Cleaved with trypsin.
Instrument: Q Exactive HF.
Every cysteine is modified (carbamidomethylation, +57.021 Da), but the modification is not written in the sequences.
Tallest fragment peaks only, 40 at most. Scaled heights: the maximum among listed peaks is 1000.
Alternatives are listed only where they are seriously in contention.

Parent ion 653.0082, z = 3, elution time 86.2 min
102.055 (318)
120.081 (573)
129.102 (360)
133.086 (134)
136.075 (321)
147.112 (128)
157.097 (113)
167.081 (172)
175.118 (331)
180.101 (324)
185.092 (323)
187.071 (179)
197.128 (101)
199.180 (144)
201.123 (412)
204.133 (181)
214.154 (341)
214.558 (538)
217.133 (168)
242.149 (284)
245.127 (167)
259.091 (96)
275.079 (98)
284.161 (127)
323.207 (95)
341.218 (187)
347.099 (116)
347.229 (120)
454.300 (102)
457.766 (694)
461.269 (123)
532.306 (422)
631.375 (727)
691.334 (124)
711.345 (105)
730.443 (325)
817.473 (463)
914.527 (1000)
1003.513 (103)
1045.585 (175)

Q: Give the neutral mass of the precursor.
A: Take the m/z, subtract 1.00728, multiply what remains by 3, and you get 1956.003 Da.

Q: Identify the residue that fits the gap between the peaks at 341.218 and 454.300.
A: gap=113.082; residue=leucine or isoleucine (L/I); residue mass=113.084

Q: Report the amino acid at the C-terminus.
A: Lysine, K.

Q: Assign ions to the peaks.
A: y1 +K 147.112, y3 +TV 347.229, y4 +N 461.269, y5 +A 532.306, y6 +V 631.375, y7 +V 730.443, y8 +S 817.473, y9 +P 914.527, y9(2+) 457.766, b2 +QI 242.149, b3 +V 341.218, b4 +L 454.300, y1-H2O 129.102, b3-H2O 323.207, b6-NH3 711.345, a2 214.154, internal PS-CO 157.097, internal PS-H2O 167.081, internal PS 185.092, internal GE 187.071, internal TV 201.123, internal EE 259.091, internal NC 275.079, internal PSV 284.161, internal CGE 347.099, immonium E 102.055

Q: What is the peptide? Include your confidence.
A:
1. QIVLNCGEEPSVVANTVK (99%)

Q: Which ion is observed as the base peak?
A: m/z 914.527 corresponds to y9, i.e. the last 9 residues (PSVVANTVK), charge 1+.

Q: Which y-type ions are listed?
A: y1, y3, y4, y5, y6, y7, y8 and y9.